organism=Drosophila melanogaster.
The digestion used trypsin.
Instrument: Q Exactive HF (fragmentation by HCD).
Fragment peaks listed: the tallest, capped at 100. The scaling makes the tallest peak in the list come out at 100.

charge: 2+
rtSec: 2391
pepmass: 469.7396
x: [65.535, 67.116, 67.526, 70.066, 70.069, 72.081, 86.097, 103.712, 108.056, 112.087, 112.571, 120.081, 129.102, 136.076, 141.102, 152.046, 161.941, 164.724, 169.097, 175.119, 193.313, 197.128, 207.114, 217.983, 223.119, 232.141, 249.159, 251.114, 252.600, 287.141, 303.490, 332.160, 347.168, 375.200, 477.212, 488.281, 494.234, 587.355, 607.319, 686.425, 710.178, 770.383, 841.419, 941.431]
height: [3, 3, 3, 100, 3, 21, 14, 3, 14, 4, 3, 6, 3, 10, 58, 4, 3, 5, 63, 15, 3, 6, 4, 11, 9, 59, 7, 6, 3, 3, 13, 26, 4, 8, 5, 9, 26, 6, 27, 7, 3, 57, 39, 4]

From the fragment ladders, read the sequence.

Since the precursor at m/z 469.7396 has charge 2+, its neutral mass is 937.465 Da.

The y series goes from the C-terminus, and its starting value is water plus a proton (19.018):
y1 175.119: +156.101 = R
y2 232.141: +57.022 = G
y3 347.168: +115.027 = D
y4 494.234: +147.066 = F
y5 607.319: +113.085 = L/I
y6 770.383: +163.064 = Y
y7 841.419: +71.036 = A
Step from the final y ion to the whole peptide (MH+): 97.05 = P

b ions, from the N-terminus, starting at a proton (1.007):
b2 169.097: +168.090 = possibly A + P (order not shown)
b3 332.160: +163.063 = Y

The match is the peptide PAYIFDGR. Its calculated mass is 937.466 Da. The ladders do not distinguish L from I.

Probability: 99%
Fragment ions: imm P (70.07); imm L/I (86.10); imm R-NH3 (112.09); imm F (120.08); imm Y (136.08); a2 (141.10); b2 (169.10); y1 (175.12); y2 (232.14); b3 (332.16); y3 (347.17); y4-NH3 (477.21); y4 (494.23); y5 (607.32); y6 (770.38); y7 (841.42)